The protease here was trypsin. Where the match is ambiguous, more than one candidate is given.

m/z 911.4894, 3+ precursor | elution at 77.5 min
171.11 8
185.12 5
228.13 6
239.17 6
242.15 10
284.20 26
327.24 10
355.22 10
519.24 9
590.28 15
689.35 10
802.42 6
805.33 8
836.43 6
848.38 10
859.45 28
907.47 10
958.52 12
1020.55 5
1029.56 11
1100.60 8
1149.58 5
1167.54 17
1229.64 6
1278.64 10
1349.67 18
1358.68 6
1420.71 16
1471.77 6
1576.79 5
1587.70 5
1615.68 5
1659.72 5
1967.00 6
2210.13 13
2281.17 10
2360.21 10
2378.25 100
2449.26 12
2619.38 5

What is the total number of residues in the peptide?
Residues: 29.

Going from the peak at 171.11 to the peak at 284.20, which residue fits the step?
The spacing of 113.09 matches leucine or isoleucine (L/I), whose residue mass is 113.08.

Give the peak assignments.
519.24 -> y5 | 590.28 -> y6 | 689.35 -> y7 | 859.45 -> y9 | 958.52 -> y10 | 1029.56 -> y11 | 1100.60 -> y12 | 1229.64 -> y13 | 1358.68 -> y14 | 1471.77 -> y15 | 1967.00 -> y20 | 2210.13 -> y23 | 2281.17 -> y24 | 2449.26 -> y26 | 2619.38 -> y28 | 171.11 -> b2 | 284.20 -> b3 | 2360.21 -> y25-H2O | 228.13 -> AVG internal | 242.15 -> GLA internal

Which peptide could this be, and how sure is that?
IGLAPAGSVSVTHALEEAAVGLVAGGEEK
P(correct): 99%
Other possibilities: none

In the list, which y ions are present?
y5, y6, y7, y9, y10, y11, y12, y13, y14, y15, y20, y23, y24, y26 and y28.

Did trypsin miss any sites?
Zero.

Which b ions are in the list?
b2 and b3.